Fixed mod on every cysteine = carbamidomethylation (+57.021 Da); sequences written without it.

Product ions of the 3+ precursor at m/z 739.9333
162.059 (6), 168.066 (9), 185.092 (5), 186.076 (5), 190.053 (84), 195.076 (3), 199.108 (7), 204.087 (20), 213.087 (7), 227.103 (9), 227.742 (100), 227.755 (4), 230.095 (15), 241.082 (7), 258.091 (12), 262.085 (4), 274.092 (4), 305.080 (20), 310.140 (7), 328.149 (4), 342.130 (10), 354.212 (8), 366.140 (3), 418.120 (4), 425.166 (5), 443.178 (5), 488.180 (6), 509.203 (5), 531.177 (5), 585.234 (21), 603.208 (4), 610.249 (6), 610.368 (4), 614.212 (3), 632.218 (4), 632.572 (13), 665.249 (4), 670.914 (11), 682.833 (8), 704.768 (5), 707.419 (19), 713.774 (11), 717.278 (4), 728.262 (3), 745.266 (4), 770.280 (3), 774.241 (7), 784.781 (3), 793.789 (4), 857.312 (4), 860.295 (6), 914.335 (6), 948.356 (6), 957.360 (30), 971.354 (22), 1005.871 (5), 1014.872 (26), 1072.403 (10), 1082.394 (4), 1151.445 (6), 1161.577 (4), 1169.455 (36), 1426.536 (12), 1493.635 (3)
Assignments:
  509.203 y4
  610.249 y5 +T
  770.280 y6 +C
  857.312 y7 +S
  914.335 y8 +G
  971.354 y9 +G
  1072.403 y10 +T
  1169.455 y11 +P
  585.234 y11²⁺
  665.249 y12²⁺ +C
  1426.536 y13 +P
  713.774 y13²⁺
  793.789 y14²⁺ +C
  957.360 y17²⁺ +PET
  1014.872 y18²⁺ +D
  190.053 b1 +(ac)-M(ox)
  305.080 b2 +D
  531.177 b4 +PE
  632.218 b5 +T
  1151.445 y11-H2O
  704.768 y13-H2O²⁺
  784.781 y14-H2O²⁺
  948.356 y17-H2O²⁺
  1005.871 y18-H2O²⁺
  241.082 b2-CH4SO
  614.212 b5-H2O
  774.241 b6-H2O
  1082.394 b9-CH4SO
  162.059 a1
  185.092 internal DP-CO
  199.108 internal PT
  213.087 internal DP
  227.103 internal PE
  230.095 internal CP-CO
  258.091 internal CP
  262.085 internal TC
  310.140 internal PET-H2O
  328.149 internal PET
  342.130 internal DPE
  418.120 internal CPC
  443.178 internal DPET
  488.180 internal PETC
  745.266 internal PETCPC
Best hit: (ac)-M(ox)DPETCPCPTGGSCTCSDK, 0.99
Mods: acetylation on the N-terminus and oxidation on M1
Molecular formula: C83H132N24O37S5
Calculated monoisotopic mass: 2216.7789 Da
Precursor mass error: -0.4 ppm
Matched intensity: 66%
Bonds covered: 14 of 18
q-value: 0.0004
Residues whose order the peaks leave open: P3-E4, C16-K19

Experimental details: Digestion of the proteins employed trypsin. Fragmentation mode: HCD.